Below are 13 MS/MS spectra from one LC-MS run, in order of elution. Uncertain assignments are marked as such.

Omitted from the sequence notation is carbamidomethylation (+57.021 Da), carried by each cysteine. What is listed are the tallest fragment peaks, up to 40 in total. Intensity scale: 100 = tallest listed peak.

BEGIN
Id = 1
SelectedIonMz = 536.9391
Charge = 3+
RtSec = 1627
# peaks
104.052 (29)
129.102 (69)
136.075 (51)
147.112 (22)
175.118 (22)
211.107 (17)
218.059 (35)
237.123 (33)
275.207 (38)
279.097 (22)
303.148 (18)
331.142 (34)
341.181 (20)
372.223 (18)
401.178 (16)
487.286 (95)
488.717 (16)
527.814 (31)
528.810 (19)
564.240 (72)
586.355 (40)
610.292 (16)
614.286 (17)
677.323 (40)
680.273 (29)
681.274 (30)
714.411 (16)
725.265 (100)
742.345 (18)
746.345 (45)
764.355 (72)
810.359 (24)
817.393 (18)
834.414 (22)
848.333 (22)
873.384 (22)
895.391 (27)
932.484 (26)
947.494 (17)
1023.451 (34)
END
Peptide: RDEYISMQVPDKK
Confidence in the match: very high
Annotation: 104.052 [imm M]; 129.102 [y1-H2O]; 136.075 [imm Y]; 147.112 [y1]; 275.207 [y2]; 341.181 [internal PDK]; 372.223 [y3-H2O]; 401.178 [b3]; 487.286 [y4]; 564.240 [b4]; 586.355 [y5]; 610.292 [b10^2]; 677.323 [b5]; 714.411 [y6]; 746.345 [b6-H2O]; 764.355 [b6]; 895.391 [b7]; 932.484 [y8]; 1023.451 [b8]

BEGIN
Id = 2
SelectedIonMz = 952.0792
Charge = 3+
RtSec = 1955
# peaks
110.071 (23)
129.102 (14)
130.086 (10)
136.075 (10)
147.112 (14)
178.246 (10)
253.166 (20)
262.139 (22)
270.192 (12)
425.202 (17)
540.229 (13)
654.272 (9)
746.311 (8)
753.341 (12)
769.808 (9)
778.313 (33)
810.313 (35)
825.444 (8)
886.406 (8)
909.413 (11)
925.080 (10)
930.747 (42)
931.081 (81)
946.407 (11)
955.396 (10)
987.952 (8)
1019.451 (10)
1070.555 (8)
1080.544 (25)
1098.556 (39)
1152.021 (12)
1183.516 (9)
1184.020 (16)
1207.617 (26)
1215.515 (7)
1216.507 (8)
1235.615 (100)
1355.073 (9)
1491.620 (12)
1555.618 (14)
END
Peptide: IRPEEISWSHPGSM(ox)M(ox)ESDVNDYDK
Confidence in the match: high
Annotation: 110.071 [imm H]; 129.102 [y1-H2O]; 130.086 [y1-NH3]; 136.075 [imm Y]; 147.112 [y1]; 253.166 [b2-NH3]; 262.139 [y2]; 270.192 [b2]; 425.202 [y3]; 540.229 [y4]; 654.272 [y5]; 753.341 [y6]; 778.313 [y14-CH4SO^2]; 810.313 [y14^2]; 825.444 [b7]; 930.747 [parent-CH4SO^3]; 931.081 [parent-CH4SO^3 M+1]; 946.407 [parent-NH3^3]; 955.396 [y8]; 1070.555 [a9]; 1080.544 [b9-H2O]; 1098.556 [b9]; 1207.617 [a10]; 1215.515 [b21^2]; 1235.615 [b10]; 1555.618 [y14-CH4SO]

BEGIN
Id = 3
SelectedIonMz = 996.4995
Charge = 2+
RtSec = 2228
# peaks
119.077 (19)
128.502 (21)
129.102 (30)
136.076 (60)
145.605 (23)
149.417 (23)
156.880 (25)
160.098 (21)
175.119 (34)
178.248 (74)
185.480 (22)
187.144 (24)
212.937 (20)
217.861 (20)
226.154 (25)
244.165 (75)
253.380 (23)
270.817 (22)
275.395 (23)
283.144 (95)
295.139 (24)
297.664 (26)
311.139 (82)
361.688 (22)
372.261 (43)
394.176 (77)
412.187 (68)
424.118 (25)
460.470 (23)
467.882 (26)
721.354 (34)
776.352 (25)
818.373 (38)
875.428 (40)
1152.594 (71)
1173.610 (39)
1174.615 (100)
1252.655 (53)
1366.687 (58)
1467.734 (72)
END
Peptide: YFTLTDVSYEQTTAKPK
Confidence in the match: high
Annotation: 129.102 [y1-H2O]; 136.076 [imm Y]; 226.154 [y2-H2O]; 244.165 [y2]; 283.144 [a2]; 311.139 [b2]; 372.261 [y3]; 394.176 [b3-H2O]; 412.187 [b3]; 1152.594 [y10]; 1366.687 [y12]; 1467.734 [y13]

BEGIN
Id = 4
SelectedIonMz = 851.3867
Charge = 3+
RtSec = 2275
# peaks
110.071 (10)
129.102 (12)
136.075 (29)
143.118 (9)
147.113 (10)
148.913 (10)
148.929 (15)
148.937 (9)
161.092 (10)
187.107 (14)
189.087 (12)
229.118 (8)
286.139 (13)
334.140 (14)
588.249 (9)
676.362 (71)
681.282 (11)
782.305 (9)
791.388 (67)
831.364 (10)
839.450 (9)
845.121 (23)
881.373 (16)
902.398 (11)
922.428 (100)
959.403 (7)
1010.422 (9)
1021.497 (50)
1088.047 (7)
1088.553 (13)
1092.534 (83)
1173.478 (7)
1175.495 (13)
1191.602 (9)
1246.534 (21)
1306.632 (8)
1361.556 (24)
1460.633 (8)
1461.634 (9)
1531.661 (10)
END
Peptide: ASYEVNHTGTDADVAVMDGTELTR
Confidence in the match: high
Annotation: 110.071 [imm H]; 136.075 [imm Y]; 229.118 [internal EV]; 286.139 [internal ADV]; 588.249 [b11^2]; 676.362 [y6]; 681.282 [b13^2]; 791.388 [y7]; 902.398 [b8]; 922.428 [y8]; 1021.497 [y9]; 1092.534 [y10]; 1175.495 [b11]; 1191.602 [y11]; 1246.534 [b12]; 1306.632 [y12]; 1361.556 [b13]; 1460.633 [b14]; 1461.634 [b14 M+1]; 1531.661 [b15]

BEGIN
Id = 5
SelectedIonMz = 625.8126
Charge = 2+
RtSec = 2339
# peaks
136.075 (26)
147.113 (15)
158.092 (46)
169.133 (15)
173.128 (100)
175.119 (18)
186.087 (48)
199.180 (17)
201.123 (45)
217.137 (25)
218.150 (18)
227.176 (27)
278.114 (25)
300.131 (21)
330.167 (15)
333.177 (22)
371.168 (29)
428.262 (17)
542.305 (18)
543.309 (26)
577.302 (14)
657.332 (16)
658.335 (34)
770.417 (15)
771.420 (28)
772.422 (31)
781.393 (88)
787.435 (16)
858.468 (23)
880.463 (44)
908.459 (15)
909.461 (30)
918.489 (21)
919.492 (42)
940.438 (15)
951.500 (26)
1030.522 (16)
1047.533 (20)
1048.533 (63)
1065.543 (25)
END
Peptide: NANAVGFMIDAK
Confidence in the match: very high
Annotation: 147.113 [y1]; 158.092 [a2]; 186.087 [b2]; 201.123 [y2-NH3]; 218.150 [y2]; 300.131 [b3]; 333.177 [y3]; 371.168 [b4]; 577.302 [y5]; 781.393 [y7]; 880.463 [y8]; 951.500 [y9]; 1047.533 [y10-H2O]; 1065.543 [y10]

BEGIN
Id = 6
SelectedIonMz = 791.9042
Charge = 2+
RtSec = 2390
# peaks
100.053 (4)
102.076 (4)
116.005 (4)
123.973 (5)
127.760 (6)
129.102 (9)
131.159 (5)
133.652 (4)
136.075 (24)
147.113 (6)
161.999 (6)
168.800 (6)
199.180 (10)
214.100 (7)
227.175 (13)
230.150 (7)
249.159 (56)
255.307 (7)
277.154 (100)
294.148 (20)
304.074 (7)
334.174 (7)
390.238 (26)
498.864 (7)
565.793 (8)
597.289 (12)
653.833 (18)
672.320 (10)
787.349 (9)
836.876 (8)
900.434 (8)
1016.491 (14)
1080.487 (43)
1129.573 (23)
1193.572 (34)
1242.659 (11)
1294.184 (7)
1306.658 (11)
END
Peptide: YLILGDEKELDM(ox)K
Confidence in the match: high
Annotation: 129.102 [y1-H2O]; 136.075 [imm Y]; 147.113 [y1]; 199.180 [internal LI-CO]; 227.175 [internal LI]; 230.150 [y2-CH4SO]; 249.159 [a2]; 277.154 [b2]; 294.148 [y2]; 390.238 [b3]; 597.289 [y10^2]; 653.833 [y11^2]; 1016.491 [y9-CH4SO]; 1080.487 [y9]; 1129.573 [y10-CH4SO]; 1193.572 [y10]; 1242.659 [y11-CH4SO]; 1306.658 [y11]

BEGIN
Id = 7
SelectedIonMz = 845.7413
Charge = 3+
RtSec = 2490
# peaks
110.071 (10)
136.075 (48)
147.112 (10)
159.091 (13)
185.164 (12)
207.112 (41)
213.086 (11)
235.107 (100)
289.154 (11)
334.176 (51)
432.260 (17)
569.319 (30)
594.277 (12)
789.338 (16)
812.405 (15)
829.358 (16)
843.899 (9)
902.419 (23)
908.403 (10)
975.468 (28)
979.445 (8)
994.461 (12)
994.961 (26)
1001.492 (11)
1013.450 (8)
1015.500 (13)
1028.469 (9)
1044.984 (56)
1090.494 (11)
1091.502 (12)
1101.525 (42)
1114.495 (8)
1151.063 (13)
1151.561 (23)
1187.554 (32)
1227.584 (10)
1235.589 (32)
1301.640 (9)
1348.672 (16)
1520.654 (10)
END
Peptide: YAVITSVDRDDLPDYGADHWVK
Confidence in the match: very high
Annotation: 110.071 [imm H]; 136.075 [imm Y]; 147.112 [y1]; 159.091 [imm W]; 207.112 [a2]; 213.086 [internal PD]; 235.107 [b2]; 334.176 [b3]; 432.260 [y3]; 569.319 [y4]; 594.277 [y10^2]; 812.405 [y7]; 843.899 [y14^2]; 975.468 [y8]; 994.461 [y17^2]; 994.961 [y17^2 M+1]; 1044.984 [y18^2]; 1090.494 [y9]; 1091.502 [y9 M+1]; 1101.525 [y19^2]; 1151.063 [y20^2]; 1151.561 [y20^2 M+1]; 1187.554 [y10]; 1235.589 [b11]; 1348.672 [b12]

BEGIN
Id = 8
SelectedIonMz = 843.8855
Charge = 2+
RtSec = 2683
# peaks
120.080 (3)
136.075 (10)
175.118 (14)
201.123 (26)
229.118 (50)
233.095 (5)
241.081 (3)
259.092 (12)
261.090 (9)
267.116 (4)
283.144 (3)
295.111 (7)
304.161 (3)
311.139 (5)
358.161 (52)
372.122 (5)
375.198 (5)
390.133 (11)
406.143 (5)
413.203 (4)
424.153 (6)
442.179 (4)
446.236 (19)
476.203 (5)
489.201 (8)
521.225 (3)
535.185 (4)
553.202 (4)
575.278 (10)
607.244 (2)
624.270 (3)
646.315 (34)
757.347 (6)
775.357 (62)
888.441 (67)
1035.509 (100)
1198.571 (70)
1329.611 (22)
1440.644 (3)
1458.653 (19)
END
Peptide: VEEMYFIEAEAAER
Confidence in the match: very high
Annotation: 120.080 [imm F]; 136.075 [imm Y]; 175.118 [y1]; 201.123 [a2]; 229.118 [b2]; 233.095 [internal EM-CO]; 241.081 [internal EE-H2O]; 259.092 [internal EE]; 261.090 [internal EM]; 267.116 [internal MY-CO]; 283.144 [internal YF-CO]; 295.111 [internal MY]; 304.161 [y2]; 311.139 [internal YF]; 358.161 [b3]; 372.122 [internal EEM-H2O]; 375.198 [y3]; 390.133 [internal EEM]; 406.143 [internal EMY-H2O]; 424.153 [internal EMY]; 442.179 [internal MYF]; 446.236 [y4]; 489.201 [b4]; 575.278 [y5]; 646.315 [y6]; 757.347 [y7-H2O]; 775.357 [y7]; 888.441 [y8]; 1035.509 [y9]; 1198.571 [y10]; 1329.611 [y11]; 1440.644 [y12-H2O]; 1458.653 [y12]

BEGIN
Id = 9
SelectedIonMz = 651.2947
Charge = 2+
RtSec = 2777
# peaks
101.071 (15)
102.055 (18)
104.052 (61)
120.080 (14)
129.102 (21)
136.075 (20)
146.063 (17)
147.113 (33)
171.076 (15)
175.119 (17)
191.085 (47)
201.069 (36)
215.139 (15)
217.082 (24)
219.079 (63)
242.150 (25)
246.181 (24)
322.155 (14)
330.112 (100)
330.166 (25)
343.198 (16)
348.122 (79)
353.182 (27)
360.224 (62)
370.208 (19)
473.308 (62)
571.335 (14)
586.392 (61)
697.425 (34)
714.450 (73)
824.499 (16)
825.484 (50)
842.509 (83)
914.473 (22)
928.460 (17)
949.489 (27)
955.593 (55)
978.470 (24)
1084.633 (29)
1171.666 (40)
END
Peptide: DMQDTFFIER
Confidence in the match: low
Annotation: 101.071 [imm Q]; 102.055 [imm E]; 104.052 [imm M]; 120.080 [imm F]; 175.119 [y1]; 219.079 [a2]
Probably mixed in: MSELQQLLNVK, charge 2, m/z 651.86; its peaks: 147.113 [y1]; 246.181 [y2]; 348.122 [b3]; 360.224 [y3]; 473.308 [y4]; 586.392 [y5]; 714.450 [y6]; 842.509 [y7]; 955.593 [y8]; 1084.633 [y9]; 1171.666 [y10]

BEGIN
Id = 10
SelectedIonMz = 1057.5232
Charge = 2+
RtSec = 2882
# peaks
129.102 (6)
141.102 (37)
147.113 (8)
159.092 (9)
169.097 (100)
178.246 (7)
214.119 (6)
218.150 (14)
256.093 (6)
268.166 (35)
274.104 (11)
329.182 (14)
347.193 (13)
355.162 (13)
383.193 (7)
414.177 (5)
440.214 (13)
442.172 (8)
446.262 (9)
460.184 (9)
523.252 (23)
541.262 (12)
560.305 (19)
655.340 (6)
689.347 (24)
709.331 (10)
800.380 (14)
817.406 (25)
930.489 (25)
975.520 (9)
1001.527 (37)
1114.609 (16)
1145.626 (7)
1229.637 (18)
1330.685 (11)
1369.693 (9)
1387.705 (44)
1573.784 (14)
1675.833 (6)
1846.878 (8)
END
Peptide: YIEIDDGYAVTQNIAVSSR
Confidence in the match: low
Annotation: 975.520 [y9]; 1145.626 [y11]

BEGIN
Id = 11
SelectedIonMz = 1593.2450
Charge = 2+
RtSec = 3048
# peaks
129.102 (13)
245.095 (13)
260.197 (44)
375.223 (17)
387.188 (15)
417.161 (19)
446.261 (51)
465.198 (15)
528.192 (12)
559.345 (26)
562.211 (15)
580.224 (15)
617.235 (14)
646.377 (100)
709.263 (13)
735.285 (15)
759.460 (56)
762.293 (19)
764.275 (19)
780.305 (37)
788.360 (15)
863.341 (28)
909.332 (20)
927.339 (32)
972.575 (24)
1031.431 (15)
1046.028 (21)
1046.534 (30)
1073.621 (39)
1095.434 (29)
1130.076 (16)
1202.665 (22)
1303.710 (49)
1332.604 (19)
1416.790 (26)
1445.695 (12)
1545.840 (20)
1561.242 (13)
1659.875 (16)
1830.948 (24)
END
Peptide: YAETDEAM(ox)PAPYGNNELTETNVISIADLK
Confidence in the match: very high
Annotation: 129.102 [y1-H2O]; 245.095 [internal M(ox)P]; 260.197 [y2]; 375.223 [y3]; 387.188 [internal SIAD]; 417.161 [internal AETD]; 446.261 [y4]; 465.198 [b4]; 559.345 [y5]; 562.211 [b5-H2O]; 580.224 [b5]; 646.377 [y6]; 709.263 [b6]; 759.460 [y7]; 762.293 [b7-H2O]; 780.305 [b7]; 863.341 [b8-CH4SO]; 909.332 [b8-H2O]; 927.339 [b8]; 972.575 [y9]; 1031.431 [b10-CH4SO]; 1046.028 [y19^2]; 1046.534 [y19^2 M+1]; 1073.621 [y10]; 1095.434 [b10]; 1130.076 [y21^2]; 1202.665 [y11]; 1303.710 [y12]; 1416.790 [y13]; 1545.840 [y14]; 1561.242 [parent-CH4SO^2]; 1659.875 [y15]; 1830.948 [y17]

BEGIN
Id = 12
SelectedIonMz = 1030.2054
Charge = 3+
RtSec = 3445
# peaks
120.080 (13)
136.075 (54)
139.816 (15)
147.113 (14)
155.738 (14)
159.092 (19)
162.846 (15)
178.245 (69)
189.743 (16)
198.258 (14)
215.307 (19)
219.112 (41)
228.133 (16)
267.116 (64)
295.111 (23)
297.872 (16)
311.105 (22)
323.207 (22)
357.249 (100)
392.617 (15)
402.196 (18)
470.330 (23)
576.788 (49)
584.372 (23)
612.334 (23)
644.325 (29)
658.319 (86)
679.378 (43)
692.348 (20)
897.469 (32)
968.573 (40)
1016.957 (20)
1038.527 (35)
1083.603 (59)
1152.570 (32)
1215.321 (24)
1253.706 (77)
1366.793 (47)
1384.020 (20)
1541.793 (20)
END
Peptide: YMPPKLENPFDNYIIGLDEGVVNIPLK
Confidence in the match: high
Annotation: 120.080 [imm F]; 136.075 [imm Y]; 147.113 [y1]; 228.133 [internal NI]; 267.116 [a2]; 295.111 [b2]; 323.207 [internal PPK]; 357.249 [y3]; 470.330 [y4]; 584.372 [y5]; 679.378 [internal PPKLEN]; 968.573 [y9]; 1083.603 [y10]; 1253.706 [y12]; 1366.793 [y13]

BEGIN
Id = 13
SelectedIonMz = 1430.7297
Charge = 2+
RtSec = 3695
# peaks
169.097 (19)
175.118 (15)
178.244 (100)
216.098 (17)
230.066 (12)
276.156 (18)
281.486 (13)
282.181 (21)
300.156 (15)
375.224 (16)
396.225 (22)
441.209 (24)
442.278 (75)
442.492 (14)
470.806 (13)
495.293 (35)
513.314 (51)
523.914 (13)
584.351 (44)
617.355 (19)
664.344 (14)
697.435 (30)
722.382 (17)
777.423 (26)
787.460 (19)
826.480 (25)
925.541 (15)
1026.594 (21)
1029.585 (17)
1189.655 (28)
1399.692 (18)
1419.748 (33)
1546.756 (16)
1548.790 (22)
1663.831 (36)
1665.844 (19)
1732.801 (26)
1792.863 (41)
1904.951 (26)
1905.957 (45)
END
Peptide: TLGGTPHLDGSYTVFGEVLEGLEIVEK
Confidence in the match: high
Annotation: 276.156 [y2]; 375.224 [y3]; 617.355 [y5]; 664.344 [b7]; 777.423 [b8]; 787.460 [y7]; 1029.585 [y9]; 1399.692 [b14]; 1546.756 [b15]

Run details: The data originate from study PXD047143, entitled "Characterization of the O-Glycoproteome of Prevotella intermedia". The sample was sourced from Prevotella intermedia ATCC 25611 = DSM 20706. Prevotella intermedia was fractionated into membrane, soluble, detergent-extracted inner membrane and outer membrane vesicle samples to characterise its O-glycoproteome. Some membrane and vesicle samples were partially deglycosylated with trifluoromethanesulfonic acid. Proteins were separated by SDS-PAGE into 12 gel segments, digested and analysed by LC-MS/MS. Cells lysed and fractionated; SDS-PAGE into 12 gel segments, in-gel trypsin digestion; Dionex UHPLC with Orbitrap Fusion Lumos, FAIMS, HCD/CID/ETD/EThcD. Conditions of this sample: strain: ATCC 25611. The digest was prepared with trypsin. Source instrument: Orbitrap Fusion Lumos.